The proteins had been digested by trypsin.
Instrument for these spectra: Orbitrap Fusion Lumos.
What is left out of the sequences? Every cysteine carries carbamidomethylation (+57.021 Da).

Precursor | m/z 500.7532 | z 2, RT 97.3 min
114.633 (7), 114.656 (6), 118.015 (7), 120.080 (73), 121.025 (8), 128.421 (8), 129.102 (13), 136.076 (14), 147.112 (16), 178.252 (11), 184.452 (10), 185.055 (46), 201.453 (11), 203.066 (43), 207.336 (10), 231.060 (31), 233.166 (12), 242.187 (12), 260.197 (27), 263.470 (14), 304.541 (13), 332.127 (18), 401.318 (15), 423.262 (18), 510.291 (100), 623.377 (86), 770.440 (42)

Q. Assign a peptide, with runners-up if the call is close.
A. DDFLSYLK
Assignment confidence: near certain

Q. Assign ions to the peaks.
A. y4 at 510.291; y5 at 623.377; immonium F at 120.080; a2 at 203.066; y6 at 770.440; b2 at 231.060; y2 at 260.197; y3 at 423.262; y1 at 147.112; immonium Y at 136.076; y1-H2O at 129.102; y2-H2O at 242.187